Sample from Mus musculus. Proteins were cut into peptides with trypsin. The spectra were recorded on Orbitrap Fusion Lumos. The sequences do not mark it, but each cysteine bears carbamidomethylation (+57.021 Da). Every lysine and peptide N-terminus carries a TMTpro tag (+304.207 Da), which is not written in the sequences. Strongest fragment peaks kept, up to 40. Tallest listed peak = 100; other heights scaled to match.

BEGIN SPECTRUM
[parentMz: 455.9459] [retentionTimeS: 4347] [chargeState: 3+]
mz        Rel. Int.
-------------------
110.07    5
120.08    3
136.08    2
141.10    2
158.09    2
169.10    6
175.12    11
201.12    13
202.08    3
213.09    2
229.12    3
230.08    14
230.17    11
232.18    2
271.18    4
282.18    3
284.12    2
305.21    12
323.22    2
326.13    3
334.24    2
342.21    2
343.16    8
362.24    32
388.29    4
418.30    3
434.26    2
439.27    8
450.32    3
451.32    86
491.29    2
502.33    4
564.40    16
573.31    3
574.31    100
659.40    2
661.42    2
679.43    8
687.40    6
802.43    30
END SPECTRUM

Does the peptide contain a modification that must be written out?
No.

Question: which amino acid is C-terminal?
K, lysine.

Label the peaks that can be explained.
451.32 → y1
564.40 → y2
679.43 → y3
362.24 → b1
574.31 → b3
687.40 → b4
802.43 → b5
661.42 → y3-H2O
334.24 → a1
659.40 → a4
201.12 → internal DI-CO
213.09 → internal PD
229.12 → internal DI
305.21 → intact tag

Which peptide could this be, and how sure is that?
GPDIDIK (very likely)

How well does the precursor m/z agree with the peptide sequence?
The deviation from the calculated m/z of 455.9460 is -0.1 ppm.